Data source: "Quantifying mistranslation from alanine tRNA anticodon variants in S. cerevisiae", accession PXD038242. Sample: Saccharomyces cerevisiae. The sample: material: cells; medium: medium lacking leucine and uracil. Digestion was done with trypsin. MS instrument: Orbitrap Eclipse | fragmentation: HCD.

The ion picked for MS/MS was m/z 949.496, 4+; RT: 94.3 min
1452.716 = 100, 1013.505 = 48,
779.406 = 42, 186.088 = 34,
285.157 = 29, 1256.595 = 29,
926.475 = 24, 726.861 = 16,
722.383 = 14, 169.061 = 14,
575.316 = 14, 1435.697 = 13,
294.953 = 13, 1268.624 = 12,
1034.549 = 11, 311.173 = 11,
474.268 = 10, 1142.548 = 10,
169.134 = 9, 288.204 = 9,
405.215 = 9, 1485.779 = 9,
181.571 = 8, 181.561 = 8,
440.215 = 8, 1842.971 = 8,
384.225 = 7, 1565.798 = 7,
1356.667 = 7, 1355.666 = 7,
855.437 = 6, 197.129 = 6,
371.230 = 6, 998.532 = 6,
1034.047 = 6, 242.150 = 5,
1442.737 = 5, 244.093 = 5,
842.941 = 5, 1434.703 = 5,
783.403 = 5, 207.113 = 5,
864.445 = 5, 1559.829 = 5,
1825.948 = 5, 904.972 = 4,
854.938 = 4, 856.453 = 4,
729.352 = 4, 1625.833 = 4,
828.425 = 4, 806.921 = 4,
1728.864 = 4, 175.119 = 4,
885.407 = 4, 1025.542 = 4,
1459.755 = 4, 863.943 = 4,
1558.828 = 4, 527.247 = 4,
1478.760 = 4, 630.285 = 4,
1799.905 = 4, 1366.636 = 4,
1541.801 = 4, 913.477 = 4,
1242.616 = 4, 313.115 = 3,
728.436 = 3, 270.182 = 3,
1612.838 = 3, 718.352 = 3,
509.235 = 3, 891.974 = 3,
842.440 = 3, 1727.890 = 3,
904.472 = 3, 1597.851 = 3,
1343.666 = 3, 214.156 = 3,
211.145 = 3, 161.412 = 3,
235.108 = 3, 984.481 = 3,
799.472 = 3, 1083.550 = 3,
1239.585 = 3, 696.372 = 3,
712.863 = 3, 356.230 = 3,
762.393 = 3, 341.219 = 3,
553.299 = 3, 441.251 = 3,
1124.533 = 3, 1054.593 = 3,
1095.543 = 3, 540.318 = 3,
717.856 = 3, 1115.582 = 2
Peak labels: 175.119 is y1, 288.204 is y2, 474.268 is y4, 575.316 is y5, 722.383 is y6, 779.406 is y7, 926.475 is y8, 1142.548 is y10, 1256.595 is y11, 1355.666 is y12, 1452.716 is y13, 726.861 is y13^2, 1565.798 is y14, 783.403 is y14^2, 1728.864 is y15, 1799.905 is y16, 186.088 is b2, 285.157 is b3, 384.225 is b4, 1013.505 is b9, 1268.624 is b12, 1478.760 is b14, 1625.833 is b15, 863.943 is b16^2, 1825.948 is b17, 913.477 is b17^2, 998.532 is b18^2, 1034.047 is b19^2, 1115.582 is b20^2, 1124.533 is y10-H2O, 1434.703 is y13-H2O, 1435.697 is y13-NH3, 717.856 is y13-H2O^2, 718.352 is y13-NH3^2, 169.061 is b2-NH3, 854.938 is b16-H2O^2, 855.437 is b16-NH3^2, 904.472 is b17-H2O^2, 904.972 is b17-NH3^2, 1025.542 is b19-NH3^2, 356.230 is a4, 169.134 is int. PV-CO, 197.129 is int. PV, 207.113 is int. AY-CO, 211.145 is int. PL, 214.156 is int. K(+42.01)A-CO, 235.108 is int. AY, 242.150 is int. K(+42.01)A, 244.093 is int. NE, 270.182 is int. VK(+42.01), 311.173 is int. PVN, 341.219 is int. VK(+42.01)A, 371.230 is int. TVK(+42.01), 405.215 is int. K(+42.01)AY, 440.215 is int. PVNE, 527.247 is int. PVNES, 728.436 is int. PLFTVK(+42.01), 864.445 is b16^2 isotope, 1034.549 is b19^2 isotope, 1356.667 is y12 isotope
Candidate peptides:
1) GQVVSEEQRPGTPLFTVK(+42.01)AYLPVNESFGFTGELR - 0.99
Mods: acetylation on K18 | Calculated mass: 3793.9315 Da | Share of listed intensity explained: 79% | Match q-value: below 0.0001 | Protein match: Elongation factor 2 (EFT1, P32324) | Residues: 752-785 | Taxon: Saccharomyces cerevisiae | Neutral mass: 3793.955 Da | Residues whose order the peaks leave open: G1-Q2, S5-R9, P10-T12, P13-L14, E25-S26, G31-E32